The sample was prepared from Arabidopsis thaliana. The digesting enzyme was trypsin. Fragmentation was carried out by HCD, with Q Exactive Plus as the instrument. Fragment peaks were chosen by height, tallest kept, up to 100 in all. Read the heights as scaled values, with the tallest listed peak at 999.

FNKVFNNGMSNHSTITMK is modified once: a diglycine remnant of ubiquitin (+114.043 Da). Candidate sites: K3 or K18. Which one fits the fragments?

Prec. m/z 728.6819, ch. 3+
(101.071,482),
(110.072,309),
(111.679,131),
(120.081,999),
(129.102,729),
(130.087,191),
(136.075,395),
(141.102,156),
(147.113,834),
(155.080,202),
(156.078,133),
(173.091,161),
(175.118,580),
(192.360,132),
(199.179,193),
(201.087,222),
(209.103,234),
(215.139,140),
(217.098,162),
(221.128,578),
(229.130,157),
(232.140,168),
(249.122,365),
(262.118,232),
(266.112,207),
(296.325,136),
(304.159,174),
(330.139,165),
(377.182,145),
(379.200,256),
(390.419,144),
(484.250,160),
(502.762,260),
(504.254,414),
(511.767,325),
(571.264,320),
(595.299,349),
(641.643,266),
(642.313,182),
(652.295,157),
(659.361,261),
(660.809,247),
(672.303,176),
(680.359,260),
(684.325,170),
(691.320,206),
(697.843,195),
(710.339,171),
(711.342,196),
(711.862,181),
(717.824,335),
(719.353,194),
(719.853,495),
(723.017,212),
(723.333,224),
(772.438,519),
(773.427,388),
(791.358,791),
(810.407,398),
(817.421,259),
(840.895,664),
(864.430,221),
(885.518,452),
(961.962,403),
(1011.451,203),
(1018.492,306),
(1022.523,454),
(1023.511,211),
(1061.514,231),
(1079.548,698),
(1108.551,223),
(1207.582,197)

Localized to K3: FNK[GG]VFNNGMSNHSTITMK. Take y1 at 147.113, y14 2+ at 791.358 and y15 2+ at 840.895: this evidence fits K3 and not K18.

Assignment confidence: 99%
Fragment assignments: 120.081 -> Imm-F, 147.113 -> y1, 791.358 -> y14 2+, 129.102 -> y1-H2O, 840.895 -> y15 2+, 504.254 -> b3, 961.962 -> y16 2+, 717.824 -> y13 2+, 110.072 -> Imm-H, 1018.492 -> y9, 641.643 -> y16 3+, 680.359 -> y6, 817.421 -> y7, 379.200 -> y3, 660.809 -> y12 2+, 262.118 -> b2, 864.430 -> b6, 130.087 -> y1-NH3, 652.295 -> y12-NH3 2+